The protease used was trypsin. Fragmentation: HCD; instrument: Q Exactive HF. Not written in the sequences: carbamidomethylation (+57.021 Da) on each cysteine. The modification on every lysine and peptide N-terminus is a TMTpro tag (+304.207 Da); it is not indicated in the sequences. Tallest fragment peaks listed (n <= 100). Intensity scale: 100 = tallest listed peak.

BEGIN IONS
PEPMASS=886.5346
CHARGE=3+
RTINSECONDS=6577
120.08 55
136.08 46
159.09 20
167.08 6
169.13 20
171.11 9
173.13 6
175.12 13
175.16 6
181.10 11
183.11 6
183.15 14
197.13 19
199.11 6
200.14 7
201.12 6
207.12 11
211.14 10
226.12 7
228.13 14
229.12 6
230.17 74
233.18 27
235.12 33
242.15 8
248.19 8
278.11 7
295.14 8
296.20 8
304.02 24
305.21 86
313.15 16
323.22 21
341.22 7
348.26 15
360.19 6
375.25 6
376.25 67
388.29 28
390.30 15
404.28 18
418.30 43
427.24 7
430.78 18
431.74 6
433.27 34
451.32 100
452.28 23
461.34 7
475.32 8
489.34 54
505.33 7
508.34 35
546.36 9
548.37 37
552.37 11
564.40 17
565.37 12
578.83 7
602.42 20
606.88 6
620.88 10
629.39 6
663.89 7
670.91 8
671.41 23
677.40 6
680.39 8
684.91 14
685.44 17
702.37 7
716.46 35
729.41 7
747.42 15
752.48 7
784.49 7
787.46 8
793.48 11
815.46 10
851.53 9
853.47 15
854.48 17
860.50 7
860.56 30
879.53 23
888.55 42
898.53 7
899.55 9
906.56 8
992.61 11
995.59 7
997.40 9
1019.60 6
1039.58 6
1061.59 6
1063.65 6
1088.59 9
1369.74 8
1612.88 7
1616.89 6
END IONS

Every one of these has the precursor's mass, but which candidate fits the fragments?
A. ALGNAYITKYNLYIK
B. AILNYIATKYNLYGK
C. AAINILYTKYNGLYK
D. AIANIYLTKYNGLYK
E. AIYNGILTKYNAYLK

Candidate B, AILNYIATKYNLYGK.

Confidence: almost certain, 99%
Assignments: 451.32 is y1, 305.21 is tag ion, 376.25 is b1, 489.34 is b2, 136.08 is imm Y, 716.46 is b4, 508.34 is y2, 879.53 is b5, 671.41 is y3, 602.42 is b3, 348.26 is a1, 992.61 is b6, 851.53 is a5, 784.49 is y4, 461.34 is a2, 898.53 is y5, 341.22 is int ILN, 1063.65 is b7, 1061.59 is y6
Probably mixed in: VAAQAVEDVLNIAR (2+, m/z 887.01): 175.12 is y1, 475.32 is b2, 546.36 is b3, 685.44 is y6, 1088.59 is b8, 1369.74 is y13